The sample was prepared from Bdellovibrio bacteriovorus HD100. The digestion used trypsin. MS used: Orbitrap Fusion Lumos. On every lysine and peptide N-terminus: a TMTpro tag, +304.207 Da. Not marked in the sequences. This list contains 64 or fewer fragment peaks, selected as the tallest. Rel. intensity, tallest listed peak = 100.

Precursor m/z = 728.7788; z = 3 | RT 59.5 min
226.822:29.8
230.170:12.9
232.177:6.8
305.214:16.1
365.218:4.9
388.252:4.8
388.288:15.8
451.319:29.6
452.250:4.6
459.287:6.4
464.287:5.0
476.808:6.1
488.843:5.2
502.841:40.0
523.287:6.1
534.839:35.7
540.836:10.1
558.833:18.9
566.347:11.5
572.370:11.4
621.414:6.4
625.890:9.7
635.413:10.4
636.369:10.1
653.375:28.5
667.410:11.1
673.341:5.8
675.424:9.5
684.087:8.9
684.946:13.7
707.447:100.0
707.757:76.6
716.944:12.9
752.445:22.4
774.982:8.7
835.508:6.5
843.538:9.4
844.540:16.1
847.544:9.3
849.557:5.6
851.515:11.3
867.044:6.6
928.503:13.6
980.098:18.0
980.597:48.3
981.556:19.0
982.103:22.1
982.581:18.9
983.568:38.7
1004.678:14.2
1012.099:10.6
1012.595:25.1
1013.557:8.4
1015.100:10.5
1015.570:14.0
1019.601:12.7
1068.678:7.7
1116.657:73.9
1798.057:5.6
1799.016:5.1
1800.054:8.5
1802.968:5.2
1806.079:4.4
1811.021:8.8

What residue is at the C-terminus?
Lysine (K).

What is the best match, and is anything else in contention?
{"M(ox)ALKPPAVVSDK": "99%"}

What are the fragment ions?
305.214 intact tag | 365.218 int PPAV | 451.319 y1 | 452.250 b1 | 459.287 b2-64 | 464.287 int PPAVV | 523.287 b2 | 534.839 b4^2 | 558.833 y8^2 | 566.347 y2 | 572.370 b3-64 | 636.369 b3 | 653.375 y3 | 667.410 b7^2 | 707.447 precursor-64^3 | 716.944 b8^2 | 752.445 y4 | 774.982 y9^2 | 851.515 y5 | 867.044 y11^2 | 1004.678 b4-64 | 1019.601 y7 | 1068.678 b4 | 1116.657 y8

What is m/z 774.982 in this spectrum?
m/z 774.982: y9^2, the last 9 residues (KPPAVVSDK), charge 2+.